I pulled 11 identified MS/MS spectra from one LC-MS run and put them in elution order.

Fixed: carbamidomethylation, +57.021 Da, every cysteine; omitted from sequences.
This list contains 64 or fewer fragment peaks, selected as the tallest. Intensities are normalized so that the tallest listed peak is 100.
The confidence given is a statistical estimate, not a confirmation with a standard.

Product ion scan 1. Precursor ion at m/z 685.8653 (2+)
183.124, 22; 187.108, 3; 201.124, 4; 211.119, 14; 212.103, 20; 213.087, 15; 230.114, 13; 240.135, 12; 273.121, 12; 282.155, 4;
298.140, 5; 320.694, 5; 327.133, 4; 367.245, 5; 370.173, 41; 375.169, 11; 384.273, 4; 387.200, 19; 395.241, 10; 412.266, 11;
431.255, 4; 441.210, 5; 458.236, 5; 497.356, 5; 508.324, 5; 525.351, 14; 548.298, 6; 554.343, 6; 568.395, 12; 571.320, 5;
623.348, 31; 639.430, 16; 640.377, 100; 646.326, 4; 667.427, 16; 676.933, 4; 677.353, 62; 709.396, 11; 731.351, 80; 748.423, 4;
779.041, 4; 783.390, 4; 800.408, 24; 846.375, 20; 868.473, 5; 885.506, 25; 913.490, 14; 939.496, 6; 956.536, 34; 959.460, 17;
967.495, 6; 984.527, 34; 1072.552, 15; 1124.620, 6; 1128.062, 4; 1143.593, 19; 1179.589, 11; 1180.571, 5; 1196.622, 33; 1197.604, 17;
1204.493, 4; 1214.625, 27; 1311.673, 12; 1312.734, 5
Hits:
  RAALIDCLAPDR, 99%
Mods: only the fixed ones | Precursor error: +1.8 ppm | Stretches of unproven order: P10-D11
Interpreted peaks:
b2-NH3+ 211.119
internal PD 213.087
y2-NH3+ 273.121
b3-NH3+ 282.155
b6++ 320.694
y3-NH3+ 370.173
a4+ 384.273
y3+ 387.200
b4-NH3+ 395.241
b4+ 412.266
y4-NH3+ 441.210
y4+ 458.236
a5+ 497.356
b5-NH3+ 508.324
b5+ 525.351
y5+ 571.320
b6-NH3+ 623.348
b6+ 640.377
parent-NH3++ 677.353
y6+ 731.351
b7-NH3+ 783.390
b7+ 800.408
y7+ 846.375
b8+ 913.490
a9+ 956.536
y8+ 959.460
b9-NH3+ 967.495
b9+ 984.527
y9+ 1072.552
y10+ 1143.593
b11-NH3+ 1179.589
b11+ 1196.622
y11-NH3+ 1197.604
y11+ 1214.625

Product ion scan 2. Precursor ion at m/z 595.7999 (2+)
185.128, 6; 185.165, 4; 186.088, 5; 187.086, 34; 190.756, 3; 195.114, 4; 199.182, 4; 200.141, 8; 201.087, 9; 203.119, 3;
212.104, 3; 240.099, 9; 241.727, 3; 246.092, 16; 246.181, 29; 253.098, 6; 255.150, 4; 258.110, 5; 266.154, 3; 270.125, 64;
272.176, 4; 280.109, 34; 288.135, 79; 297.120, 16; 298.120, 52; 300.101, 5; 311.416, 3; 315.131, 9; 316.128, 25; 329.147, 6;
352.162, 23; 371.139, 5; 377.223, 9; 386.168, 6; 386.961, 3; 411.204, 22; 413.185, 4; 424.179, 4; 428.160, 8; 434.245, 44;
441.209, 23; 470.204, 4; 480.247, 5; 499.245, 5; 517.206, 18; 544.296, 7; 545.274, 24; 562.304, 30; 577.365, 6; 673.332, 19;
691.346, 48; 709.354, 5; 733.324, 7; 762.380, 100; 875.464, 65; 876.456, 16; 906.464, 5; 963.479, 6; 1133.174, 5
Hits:
  EWLAEQGMVK, 99%
Mods: none | Precursor error: +4.3 ppm | Stretches of unproven order: E1-W2, V9-K10
Interpreted peaks:
internal LA 185.128
internal QG 186.088
internal AE 201.087
internal EQ-H2O 240.099
y2+ 246.181
internal EQ 258.110
a2+ 288.135
internal EQG-H2O 297.120
b2-H2O+ 298.120
internal EQG 315.131
b2+ 316.128
internal AEQ 329.147
y3+ 377.223
internal AEQG 386.168
b3-H2O+ 411.204
y4+ 434.245
y5-NH3+ 545.274
y5+ 562.304
y6-H2O+ 673.332
y6+ 691.346
y7+ 762.380
y8+ 875.464

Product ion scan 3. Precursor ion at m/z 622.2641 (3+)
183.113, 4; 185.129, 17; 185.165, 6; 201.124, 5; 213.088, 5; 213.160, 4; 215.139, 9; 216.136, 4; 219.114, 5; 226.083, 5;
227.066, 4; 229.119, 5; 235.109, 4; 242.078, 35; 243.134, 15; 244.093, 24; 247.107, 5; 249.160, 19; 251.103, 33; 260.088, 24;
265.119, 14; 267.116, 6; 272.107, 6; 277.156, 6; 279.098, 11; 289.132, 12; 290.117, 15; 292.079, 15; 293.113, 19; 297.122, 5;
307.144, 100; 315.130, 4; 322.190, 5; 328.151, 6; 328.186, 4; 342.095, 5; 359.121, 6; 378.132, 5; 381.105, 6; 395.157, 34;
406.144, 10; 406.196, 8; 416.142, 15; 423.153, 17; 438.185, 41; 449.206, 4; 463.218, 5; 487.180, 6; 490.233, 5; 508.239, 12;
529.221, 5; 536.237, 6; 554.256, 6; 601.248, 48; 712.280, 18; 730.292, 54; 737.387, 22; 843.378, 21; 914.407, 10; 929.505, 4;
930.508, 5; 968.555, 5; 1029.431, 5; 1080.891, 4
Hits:
  GSDYIGDQDAIEYMCK, 99%
Mods: only the fixed ones | Precursor error: +2.7 ppm | Stretches of unproven order: G1-D3, G6-D9, C15-K16
Interpreted peaks:
internal AI 185.129
internal IE-CO 215.139
b3-H2O+ 242.078
internal IE 243.134
internal DQ 244.093
internal YI-CO 249.160
internal DY-CO 251.103
b3+ 260.088
internal EY-CO 265.119
internal YI 277.156
internal DY 279.098
y2-H2O+ 289.132
y2-NH3+ 290.117
internal MC 292.079
internal EY 293.113
y2+ 307.144
internal QDA 315.130
internal DQD 359.121
a4+ 395.157
internal IEY 406.196
internal GDQD 416.142
b4+ 423.153
y3+ 438.185
internal DYIG 449.206
a5+ 508.239
b5+ 536.237
y4+ 601.248
y5-H2O+ 712.280
y5+ 730.292
y6+ 843.378
y7+ 914.407

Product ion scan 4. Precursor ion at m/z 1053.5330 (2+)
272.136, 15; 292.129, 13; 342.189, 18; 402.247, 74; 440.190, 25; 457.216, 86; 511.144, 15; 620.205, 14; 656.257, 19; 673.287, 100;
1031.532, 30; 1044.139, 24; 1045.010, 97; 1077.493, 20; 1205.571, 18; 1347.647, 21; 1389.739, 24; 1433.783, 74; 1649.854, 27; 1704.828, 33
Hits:
  RANDTDYGLAAGIVTADLNR, 90%
Mods: none | Precursor error: +0.6 ppm | Stretches of unproven order: R1-N3, T5-D6, Y7-A10, A11-G12, I13-D17, L18-R20
Interpreted peaks:
y2-NH3+ 272.136
b3+ 342.189
y3+ 402.247
b4-NH3+ 440.190
b4+ 457.216
b6-NH3+ 656.257
b6+ 673.287
parent-NH3++ 1045.010
b10+ 1077.493
b12+ 1205.571
y14+ 1433.783
y16+ 1649.854
b17+ 1704.828

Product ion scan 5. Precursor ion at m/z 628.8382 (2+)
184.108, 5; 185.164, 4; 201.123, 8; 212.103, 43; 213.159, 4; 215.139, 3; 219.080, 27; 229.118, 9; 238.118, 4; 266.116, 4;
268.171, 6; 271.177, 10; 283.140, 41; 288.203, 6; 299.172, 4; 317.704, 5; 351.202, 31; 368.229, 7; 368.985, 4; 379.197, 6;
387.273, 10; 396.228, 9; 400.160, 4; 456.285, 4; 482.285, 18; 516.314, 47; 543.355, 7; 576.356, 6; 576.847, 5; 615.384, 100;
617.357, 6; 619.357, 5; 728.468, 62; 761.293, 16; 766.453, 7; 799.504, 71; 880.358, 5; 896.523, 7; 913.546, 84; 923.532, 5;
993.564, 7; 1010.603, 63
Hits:
  DMPNALVEVLR, 99%
Mods: none | Precursor error: +1.9 ppm | Stretches of unproven order: D1-M2, L10-R11
Interpreted peaks:
internal PN-CO 184.108
internal LV-CO 185.164
internal VE-CO 201.123
internal PN 212.103
internal LV 213.159
a2+ 219.080
internal VE 229.118
y2-NH3+ 271.177
internal PNA 283.140
y2+ 288.203
internal NAL 299.172
y3+ 387.273
internal PNAL 396.228
y4+ 516.314
y5+ 615.384
y6+ 728.468
y7+ 799.504
y8-NH3+ 896.523
y8+ 913.546
y9+ 1010.603

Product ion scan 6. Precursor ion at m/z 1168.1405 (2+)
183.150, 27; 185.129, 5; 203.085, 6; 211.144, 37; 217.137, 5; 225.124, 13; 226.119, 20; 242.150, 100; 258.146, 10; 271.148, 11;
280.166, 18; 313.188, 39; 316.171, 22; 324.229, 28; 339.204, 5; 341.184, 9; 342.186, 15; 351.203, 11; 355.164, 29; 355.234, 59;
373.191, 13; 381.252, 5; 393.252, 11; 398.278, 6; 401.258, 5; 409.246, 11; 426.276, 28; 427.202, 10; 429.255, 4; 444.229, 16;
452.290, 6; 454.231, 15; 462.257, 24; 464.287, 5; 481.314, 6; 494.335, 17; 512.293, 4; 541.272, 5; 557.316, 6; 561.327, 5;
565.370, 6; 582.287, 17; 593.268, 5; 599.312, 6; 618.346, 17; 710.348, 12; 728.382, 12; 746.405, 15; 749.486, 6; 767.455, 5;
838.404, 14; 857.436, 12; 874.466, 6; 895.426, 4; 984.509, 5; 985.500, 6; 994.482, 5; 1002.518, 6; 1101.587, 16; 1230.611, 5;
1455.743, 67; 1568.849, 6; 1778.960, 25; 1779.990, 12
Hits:
  LQLAMPLLPQEVQQQGVSVEK, 99%
Mods: none | Precursor error: +2.0 ppm | Stretches of unproven order: L1-Q2, P6-L7, P9-Q10, S18-K21
Interpreted peaks:
internal PL-CO 183.150
internal LA 185.129
internal AM 203.085
internal PL 211.144
b2-NH3+ 225.124
internal PQ 226.119
b2+ 242.150
y2-H2O+ 258.146
internal QLA 313.188
internal LAM 316.171
internal PLL 324.229
internal LPQ 339.204
internal MPL 342.186
internal PQE 355.164
b3+ 355.234
a4+ 398.278
b4-NH3+ 409.246
b4+ 426.276
internal QLAM 444.229
internal LLPQ 452.290
internal PQEV 454.231
y4+ 462.257
b5+ 557.316
y5+ 561.327
internal PQEVQ 582.287
y6+ 618.346
internal PQEVQQ 710.348
y13++ 728.382
y7+ 746.405
b7+ 767.455
y8-NH3+ 857.436
y8+ 874.466
y9-H2O+ 984.509
y9-NH3+ 985.500
y9+ 1002.518
y10+ 1101.587
y11+ 1230.611
y13+ 1455.743
y14+ 1568.849
y16+ 1778.960

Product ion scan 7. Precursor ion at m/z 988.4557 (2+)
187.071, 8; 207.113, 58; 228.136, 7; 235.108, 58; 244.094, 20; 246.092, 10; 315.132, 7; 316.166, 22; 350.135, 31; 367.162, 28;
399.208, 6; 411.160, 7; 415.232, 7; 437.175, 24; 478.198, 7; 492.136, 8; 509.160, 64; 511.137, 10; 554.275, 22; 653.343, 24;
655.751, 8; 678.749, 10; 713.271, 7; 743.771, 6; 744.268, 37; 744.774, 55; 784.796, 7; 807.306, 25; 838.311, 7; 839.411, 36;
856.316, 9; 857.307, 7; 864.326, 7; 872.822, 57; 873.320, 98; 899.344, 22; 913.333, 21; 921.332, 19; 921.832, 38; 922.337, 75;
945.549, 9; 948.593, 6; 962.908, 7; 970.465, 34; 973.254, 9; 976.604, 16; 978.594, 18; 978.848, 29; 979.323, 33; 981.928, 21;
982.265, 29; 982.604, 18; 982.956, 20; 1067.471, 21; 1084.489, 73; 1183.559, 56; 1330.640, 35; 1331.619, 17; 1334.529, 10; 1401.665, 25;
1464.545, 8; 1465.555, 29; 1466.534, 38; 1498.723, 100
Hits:
  YADQPAFVNMGEVMTFR, 99%
Mods: none | Precursor error: +0.0 ppm | Stretches of unproven order: Y1-A2, G11-E12, M14-R17
Interpreted peaks:
a2+ 207.113
b2+ 235.108
internal ADQ 315.132
internal PAF 316.166
b3+ 350.135
internal PAFV 415.232
b4+ 478.198
y4+ 554.275
y5+ 653.343
y7+ 839.411
y8+ 970.465
y9-NH3+ 1067.471
y9+ 1084.489
y10+ 1183.559
y11+ 1330.640
y12+ 1401.665
y13+ 1498.723

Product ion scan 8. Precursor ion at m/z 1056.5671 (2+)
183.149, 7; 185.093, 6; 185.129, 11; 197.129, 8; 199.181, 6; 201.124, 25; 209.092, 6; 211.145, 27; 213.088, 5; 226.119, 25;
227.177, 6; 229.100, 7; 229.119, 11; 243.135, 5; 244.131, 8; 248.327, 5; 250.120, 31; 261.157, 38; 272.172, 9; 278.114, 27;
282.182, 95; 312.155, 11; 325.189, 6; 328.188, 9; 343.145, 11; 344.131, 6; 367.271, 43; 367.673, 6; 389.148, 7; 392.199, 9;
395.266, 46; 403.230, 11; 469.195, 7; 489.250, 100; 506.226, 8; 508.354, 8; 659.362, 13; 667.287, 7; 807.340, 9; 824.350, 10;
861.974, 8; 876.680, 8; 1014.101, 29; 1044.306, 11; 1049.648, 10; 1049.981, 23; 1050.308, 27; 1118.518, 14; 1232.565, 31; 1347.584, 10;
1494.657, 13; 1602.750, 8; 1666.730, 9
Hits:
  IPALIESGELESTIGLPMNK, 90%
Mods: none | Precursor error: +0.6 ppm | Stretches of unproven order: I1-P2, E6-I14, G15-L16, N19-K20
Interpreted peaks:
a2+ 183.149
b2+ 211.145
y2-NH3+ 244.131
y2+ 261.157
b3+ 282.182
internal PMN 343.145
a4+ 367.271
y3+ 392.199
b4+ 395.266
y4+ 489.250
b5+ 508.354
y6+ 659.362
Likely also present: NYIDIFDGGPTLECDIDR (2+), giving b2+ 278.114, y3+ 403.230, b4+ 506.226, y9+ 1118.518, y11+ 1232.565, y12+ 1347.584, y13+ 1494.657

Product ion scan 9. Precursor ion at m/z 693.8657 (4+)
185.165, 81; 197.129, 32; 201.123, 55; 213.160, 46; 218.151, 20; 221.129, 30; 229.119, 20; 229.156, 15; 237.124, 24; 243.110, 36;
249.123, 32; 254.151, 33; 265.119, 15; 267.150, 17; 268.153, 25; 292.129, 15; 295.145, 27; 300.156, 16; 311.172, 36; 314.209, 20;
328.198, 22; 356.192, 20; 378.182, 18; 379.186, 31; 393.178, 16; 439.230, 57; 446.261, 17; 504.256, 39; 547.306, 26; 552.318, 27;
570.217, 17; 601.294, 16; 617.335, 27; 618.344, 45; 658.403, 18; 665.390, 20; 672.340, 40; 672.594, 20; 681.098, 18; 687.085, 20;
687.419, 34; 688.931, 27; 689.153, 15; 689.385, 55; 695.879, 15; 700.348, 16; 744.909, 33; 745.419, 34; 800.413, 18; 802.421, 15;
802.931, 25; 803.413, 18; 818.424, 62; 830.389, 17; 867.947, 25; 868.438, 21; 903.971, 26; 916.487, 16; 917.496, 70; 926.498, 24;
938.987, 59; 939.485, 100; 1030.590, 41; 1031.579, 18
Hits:
  LVTYQTDANGQPVNQILVEAATDIAK, 90%
Mods: none | Precursor error: -0.2 ppm | Stretches of unproven order: L1-V2, Y4-I16, D23-I24, A25-K26
Interpreted peaks:
a2+ 185.165
y2-NH3+ 201.123
b2+ 213.160
y2+ 218.151
internal ANG 243.110
internal VEA 300.156
internal PVN 311.172
b3+ 314.209
internal NQI 356.192
internal TYQ 393.178
internal QPVN 439.230
y4+ 446.261
y5+ 547.306
internal PVNQI 552.318
y6+ 618.344
y7+ 689.385
y8-H2O+ 800.413
y8+ 818.424
y9+ 917.496
y10+ 1030.590

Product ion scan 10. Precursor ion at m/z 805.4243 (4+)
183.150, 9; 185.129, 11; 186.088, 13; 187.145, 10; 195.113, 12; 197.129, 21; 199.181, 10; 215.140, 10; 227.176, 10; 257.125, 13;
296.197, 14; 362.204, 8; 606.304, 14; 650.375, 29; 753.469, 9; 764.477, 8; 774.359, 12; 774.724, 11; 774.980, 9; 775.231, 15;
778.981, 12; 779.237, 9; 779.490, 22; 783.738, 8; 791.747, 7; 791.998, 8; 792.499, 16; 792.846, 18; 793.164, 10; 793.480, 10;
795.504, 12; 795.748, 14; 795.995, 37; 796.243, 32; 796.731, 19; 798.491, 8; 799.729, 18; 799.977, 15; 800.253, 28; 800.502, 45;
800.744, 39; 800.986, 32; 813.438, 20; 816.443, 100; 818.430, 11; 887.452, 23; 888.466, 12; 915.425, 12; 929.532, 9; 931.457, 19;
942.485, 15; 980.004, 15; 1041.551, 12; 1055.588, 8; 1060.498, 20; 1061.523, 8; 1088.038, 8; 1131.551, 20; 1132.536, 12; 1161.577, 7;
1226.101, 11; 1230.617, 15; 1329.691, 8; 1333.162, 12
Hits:
  AIANAITLEFTDGTRFEEVVVEYPIGHAR, 90%
Mods: none | Precursor error: +8.5 ppm | Stretches of unproven order: A1-I2, A3-I6, T7-L8, T11-D12, G13-V20, P24-R29
Interpreted peaks:
b2+ 185.129
y6+ 650.375
y20+++ 774.724
y7+ 813.438
y8+ 942.485
y17++ 980.004
y9+ 1041.551
y19++ 1088.038
y20++ 1161.577
y21++ 1226.101
y23++ 1333.162

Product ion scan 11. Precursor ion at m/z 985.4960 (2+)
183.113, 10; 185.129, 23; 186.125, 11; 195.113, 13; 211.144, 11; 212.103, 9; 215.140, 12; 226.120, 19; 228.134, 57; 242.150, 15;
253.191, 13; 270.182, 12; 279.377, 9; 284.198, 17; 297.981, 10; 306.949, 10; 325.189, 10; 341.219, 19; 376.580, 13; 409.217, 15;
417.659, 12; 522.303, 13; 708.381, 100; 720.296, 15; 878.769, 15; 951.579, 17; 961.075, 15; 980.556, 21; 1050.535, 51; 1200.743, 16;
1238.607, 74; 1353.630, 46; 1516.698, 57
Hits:
  LAVGLYDGMNLDWLAYR, 99%
Mods: none | Precursor error: +0.3 ppm | Stretches of unproven order: L1-A2, G8-M9, N10-D12, A15-R17
Interpreted peaks:
b2+ 185.129
internal NL 228.134
internal VGL 270.182
b3+ 284.198
b4+ 341.219
y3+ 409.217
y4+ 522.303
y5+ 708.381
y8+ 1050.535
y10+ 1238.607
y11+ 1353.630
y12+ 1516.698

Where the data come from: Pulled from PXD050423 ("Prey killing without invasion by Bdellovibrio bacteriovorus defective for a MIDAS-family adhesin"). Sample details: organism: Escherichia coli prey with Bdellovibrio bacteriovorus predator; strain: B. bacteriovorus HD100 Δbd0875 on E. coli S17-1; material: empty bdelloplasts enriched by Percoll gradient; genotype: predator deletion of bd0875 (MIDAS adhesin). Proteins were cut into peptides with trypsin. Tandem mass spectra were obtained on Q Exactive by means of HCD fragmentation.